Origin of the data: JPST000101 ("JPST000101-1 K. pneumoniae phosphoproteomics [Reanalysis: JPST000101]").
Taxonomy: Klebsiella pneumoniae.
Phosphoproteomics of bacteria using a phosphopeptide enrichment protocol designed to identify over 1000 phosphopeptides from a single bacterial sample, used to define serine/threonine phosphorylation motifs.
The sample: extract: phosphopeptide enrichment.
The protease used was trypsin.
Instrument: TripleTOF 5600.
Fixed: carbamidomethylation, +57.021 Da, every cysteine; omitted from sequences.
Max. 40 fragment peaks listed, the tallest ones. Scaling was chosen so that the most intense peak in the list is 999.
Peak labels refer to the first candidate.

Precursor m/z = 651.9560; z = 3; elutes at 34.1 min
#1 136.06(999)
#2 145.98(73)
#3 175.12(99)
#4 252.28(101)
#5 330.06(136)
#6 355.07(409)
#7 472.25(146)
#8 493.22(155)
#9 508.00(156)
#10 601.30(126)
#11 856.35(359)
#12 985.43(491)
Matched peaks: y1 +R at 175.12; y4 +PAE at 472.25; y5 +E at 601.30; y9 at 985.43; y9++ at 493.22; b7 at 856.35
Top hit: LHEEEM[Oxidation]ALPGDDEPAER (prob. 0.90)
Molecular formula: C80H124N22O33S
Monoisotopic mass: 1952.8422 Da
Bonds covered: 5 of 16
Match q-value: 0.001